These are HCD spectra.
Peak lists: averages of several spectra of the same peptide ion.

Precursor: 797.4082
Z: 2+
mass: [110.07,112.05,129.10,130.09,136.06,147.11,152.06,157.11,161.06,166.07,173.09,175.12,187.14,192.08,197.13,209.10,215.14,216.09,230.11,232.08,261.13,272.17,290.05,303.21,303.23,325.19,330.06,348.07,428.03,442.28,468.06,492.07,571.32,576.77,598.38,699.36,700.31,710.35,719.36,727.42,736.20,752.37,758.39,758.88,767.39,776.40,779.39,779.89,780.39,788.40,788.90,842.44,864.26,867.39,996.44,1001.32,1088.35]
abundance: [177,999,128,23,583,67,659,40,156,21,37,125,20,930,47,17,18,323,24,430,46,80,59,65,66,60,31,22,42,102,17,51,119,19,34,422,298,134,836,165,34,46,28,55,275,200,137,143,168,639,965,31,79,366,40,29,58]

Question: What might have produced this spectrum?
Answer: RIHSEEDERPIGR - 99%

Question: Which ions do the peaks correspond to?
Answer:
110.07 Imm-H
157.11 y1-H2O
175.12 y1
442.28 y4
576.77 b9²⁺
598.38 y5
710.35 b12²⁺
719.36 y12²⁺
727.42 y6
752.37 b6
788.40 precursor-H2O²⁺
788.90 precursor-NH3²⁺
842.44 y7
867.39 b7
996.44 b8

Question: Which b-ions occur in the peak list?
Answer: b6, b7, b8, b9 and b12.

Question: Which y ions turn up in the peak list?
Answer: y1, y4, y5, y6, y7 and y12.